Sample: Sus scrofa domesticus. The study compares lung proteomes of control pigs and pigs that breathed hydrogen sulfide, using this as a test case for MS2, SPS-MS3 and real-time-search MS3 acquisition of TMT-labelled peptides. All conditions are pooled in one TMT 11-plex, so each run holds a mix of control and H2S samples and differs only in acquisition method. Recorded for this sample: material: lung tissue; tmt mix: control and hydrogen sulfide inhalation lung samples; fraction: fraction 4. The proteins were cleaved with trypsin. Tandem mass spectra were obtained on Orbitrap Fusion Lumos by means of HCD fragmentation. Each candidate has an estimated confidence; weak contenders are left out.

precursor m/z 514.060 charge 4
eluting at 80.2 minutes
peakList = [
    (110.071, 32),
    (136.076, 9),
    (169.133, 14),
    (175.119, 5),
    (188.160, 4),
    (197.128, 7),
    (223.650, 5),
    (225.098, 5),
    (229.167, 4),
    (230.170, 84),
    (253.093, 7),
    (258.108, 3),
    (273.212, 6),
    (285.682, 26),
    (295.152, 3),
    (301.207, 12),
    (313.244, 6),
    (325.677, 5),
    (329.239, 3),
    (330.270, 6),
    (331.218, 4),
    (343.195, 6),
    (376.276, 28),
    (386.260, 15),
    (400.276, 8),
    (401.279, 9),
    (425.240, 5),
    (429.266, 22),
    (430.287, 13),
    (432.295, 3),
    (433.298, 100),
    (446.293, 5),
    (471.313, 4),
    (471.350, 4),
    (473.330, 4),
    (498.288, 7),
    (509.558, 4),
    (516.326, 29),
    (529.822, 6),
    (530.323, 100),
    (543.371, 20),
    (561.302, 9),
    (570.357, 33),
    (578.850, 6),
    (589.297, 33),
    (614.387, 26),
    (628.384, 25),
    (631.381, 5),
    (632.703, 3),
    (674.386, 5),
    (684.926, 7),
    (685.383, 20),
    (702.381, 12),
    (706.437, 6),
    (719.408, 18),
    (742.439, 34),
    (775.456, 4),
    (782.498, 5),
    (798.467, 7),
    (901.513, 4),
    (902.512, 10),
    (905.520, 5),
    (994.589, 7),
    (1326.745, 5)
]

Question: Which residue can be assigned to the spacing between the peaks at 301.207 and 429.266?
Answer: The gap is 128.059, which matches glutamine (Q), residue mass 128.059.

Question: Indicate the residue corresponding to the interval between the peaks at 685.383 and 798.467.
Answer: The step is 113.084; leucine or isoleucine (L/I) has residue mass 113.084 and matches it.

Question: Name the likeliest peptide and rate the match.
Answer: (+229.16)-AQC(+57.02)LK(+229.16)PVIDHGK(+229.16)
Posterior probability: 99%

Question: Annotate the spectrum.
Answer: 110.071 is imm H, 169.133 is PV-CO internal, 197.128 is PV internal, 225.098 is DH-CO internal, 230.170 is tag ion, 253.093 is DH internal, 273.212 is a1, 285.682 is y3++, 301.207 is b1, 343.195 is y4++, 376.276 is y1, 425.240 is PVID internal, 429.266 is b2, 433.298 is y2, 471.350 is LK(+229.16) internal, 509.558 is parent-H2O++++, 530.323 is b5++, 561.302 is a3, 570.357 is y3, 578.850 is b6++, 589.297 is b3, 628.384 is b7++, 631.381 is C(+57.02)LK(+229.16) internal, 674.386 is a4, 684.926 is b8++, 685.383 is y4, 702.381 is b4, 742.439 is b9++, 798.467 is y5, 994.589 is y7

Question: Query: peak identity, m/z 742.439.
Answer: m/z 742.439, ion b9++, the first 9 residues (AQCLKPVID), charge 2+.